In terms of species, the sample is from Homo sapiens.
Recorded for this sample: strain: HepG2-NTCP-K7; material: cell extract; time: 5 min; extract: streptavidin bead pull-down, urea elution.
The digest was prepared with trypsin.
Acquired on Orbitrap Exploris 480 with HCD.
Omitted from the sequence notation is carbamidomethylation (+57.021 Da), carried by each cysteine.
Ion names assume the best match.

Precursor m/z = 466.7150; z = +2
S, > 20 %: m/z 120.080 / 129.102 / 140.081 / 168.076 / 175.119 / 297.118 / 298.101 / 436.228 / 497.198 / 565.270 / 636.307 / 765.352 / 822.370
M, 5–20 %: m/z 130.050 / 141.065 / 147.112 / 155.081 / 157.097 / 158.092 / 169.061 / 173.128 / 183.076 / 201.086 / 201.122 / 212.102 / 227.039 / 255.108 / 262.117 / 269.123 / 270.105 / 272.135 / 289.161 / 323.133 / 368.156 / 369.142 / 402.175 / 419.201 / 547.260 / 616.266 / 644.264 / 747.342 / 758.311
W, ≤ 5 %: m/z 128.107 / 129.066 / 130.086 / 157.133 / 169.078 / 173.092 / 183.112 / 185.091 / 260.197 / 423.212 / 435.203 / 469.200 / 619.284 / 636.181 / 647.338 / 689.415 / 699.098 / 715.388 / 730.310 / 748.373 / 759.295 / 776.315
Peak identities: nothing assigned
ID: unknown
Observed mass: 931.415 Da